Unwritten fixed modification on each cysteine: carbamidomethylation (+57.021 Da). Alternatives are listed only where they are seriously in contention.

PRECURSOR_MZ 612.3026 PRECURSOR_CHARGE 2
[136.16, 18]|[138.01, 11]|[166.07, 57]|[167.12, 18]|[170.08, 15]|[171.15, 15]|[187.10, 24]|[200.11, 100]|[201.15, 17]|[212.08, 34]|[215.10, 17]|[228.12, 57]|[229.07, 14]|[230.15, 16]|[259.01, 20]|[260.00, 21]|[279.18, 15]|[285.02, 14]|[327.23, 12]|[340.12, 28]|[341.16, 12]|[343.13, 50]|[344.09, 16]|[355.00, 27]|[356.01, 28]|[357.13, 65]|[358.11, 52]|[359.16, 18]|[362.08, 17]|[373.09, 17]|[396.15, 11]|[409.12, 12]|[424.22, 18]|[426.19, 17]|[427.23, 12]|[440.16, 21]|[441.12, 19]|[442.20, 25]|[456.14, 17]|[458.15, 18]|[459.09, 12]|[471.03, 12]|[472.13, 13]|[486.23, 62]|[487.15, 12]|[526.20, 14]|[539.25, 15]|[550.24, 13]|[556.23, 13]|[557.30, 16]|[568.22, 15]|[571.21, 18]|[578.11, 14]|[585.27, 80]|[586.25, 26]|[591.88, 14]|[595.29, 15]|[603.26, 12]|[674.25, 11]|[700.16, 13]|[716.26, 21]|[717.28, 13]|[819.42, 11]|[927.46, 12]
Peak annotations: 166.07: y1, 200.11: a2, 228.12: b2, 279.18: y2, 340.12: b3-17, 357.13: b3, 458.15: a4, 486.23: b4, 487.15: b4 M+1, 568.22: b5-17, 585.27: b5, 586.25: b5 M+1, 603.26: prec-18(2+), 716.26: b6, 927.46: b8-18
Top hit: NIEEVMQTLF
Confidence: 99%
Not ruled out: none found
PTMs: none; Chemical formula: C54H86N12O18S; Share of listed intensity explained: 40%; Bond coverage: 7 of 9; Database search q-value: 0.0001; Organism: Trichodesmium erythraeum; Precursor neutral mass: 1222.591 Da

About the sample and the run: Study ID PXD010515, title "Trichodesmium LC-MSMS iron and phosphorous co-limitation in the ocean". The sample under study is from Trichodesmium erythraeum IMS101. Sample details: strain: IMS101. For digestion, trypsin was used. Instrument | Orbitrap Fusion. MS2 resolution: low (0.5 m/z tolerance).